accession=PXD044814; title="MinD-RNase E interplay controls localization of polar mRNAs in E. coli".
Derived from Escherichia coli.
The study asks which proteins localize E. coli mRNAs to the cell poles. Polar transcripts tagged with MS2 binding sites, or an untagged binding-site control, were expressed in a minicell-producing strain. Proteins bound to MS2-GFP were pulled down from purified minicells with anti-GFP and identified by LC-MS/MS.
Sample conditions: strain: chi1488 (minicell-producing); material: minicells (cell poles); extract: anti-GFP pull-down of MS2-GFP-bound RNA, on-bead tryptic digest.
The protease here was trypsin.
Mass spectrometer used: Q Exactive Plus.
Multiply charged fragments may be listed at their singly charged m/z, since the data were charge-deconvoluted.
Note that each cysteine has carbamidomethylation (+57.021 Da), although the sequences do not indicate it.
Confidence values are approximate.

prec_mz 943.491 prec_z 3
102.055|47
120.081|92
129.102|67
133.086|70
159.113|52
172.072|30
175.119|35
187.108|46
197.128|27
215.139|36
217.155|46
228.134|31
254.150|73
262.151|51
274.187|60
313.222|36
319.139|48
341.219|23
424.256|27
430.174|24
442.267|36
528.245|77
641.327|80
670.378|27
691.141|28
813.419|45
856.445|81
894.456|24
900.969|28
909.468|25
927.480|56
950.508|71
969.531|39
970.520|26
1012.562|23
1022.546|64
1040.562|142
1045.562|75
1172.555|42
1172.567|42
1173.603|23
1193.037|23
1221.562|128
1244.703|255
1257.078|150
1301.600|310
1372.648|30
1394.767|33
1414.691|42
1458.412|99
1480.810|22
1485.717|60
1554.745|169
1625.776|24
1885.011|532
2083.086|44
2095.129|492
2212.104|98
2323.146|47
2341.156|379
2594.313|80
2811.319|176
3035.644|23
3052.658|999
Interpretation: IGGITLDADLAPGEYRPLTEEEIASVV, highly likely
Chemical formula: C125H202N30O44; Theoretical neutral mass: 2827.4491 Da; Matched intensity: 21%; Bonds covered: 11 of 26; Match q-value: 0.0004; Organism: Escherichia coli; Residues the ladder does not order: I1-G3, L6-D7, A8-D9, P12-E20, I23-S25
Fragment matches: 102.055 -> immonium E | 217.155 -> y2 | 228.134 -> b3 | 313.222 -> a4 | 341.219 -> b4 | 424.256 -> b5-H2O | 442.267 -> b5 | 670.378 -> b7 | 813.419 -> b16-NH3 2+ | 856.445 -> b9 | 969.531 -> b10 | 1012.562 -> a11 | 1022.546 -> b11-H2O | 1040.562 -> b11 | 2083.086 -> b20 | 2212.104 -> b21 | 2323.146 -> b22-H2O | 2341.156 -> b22 | 2594.313 -> b25-H2O